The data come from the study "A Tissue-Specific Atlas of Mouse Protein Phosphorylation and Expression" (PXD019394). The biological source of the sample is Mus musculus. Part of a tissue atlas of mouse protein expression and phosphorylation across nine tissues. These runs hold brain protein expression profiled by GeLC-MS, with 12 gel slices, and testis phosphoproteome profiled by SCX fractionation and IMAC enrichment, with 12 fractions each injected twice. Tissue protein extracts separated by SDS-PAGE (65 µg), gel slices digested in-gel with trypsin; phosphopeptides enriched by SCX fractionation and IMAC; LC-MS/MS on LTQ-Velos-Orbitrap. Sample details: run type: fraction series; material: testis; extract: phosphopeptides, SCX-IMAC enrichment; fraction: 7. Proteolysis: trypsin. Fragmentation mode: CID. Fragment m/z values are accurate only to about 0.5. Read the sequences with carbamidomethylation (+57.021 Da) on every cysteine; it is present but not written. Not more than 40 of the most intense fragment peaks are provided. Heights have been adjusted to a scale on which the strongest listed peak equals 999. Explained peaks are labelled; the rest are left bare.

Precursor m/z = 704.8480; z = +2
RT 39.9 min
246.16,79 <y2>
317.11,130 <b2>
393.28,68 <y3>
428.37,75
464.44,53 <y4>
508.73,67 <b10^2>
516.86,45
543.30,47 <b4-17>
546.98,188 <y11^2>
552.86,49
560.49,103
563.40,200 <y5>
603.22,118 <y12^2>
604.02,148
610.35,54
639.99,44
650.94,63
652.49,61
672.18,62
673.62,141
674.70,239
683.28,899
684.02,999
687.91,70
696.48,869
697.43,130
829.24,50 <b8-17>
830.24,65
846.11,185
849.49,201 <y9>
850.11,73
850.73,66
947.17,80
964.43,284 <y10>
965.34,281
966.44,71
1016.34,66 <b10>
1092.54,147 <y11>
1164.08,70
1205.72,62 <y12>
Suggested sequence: [+43.0058]-CLKDGGGDVAFVK (0.90)
Modifications: carbamylation on the N-terminus
Chemical formula: C60H97N17O20S
Precursor mass error: -0.1 ppm
Share of listed intensity explained: 26%
Cleavages seen: 8 of 12
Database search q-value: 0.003
Order taken from the database: G5-D8, V12-K13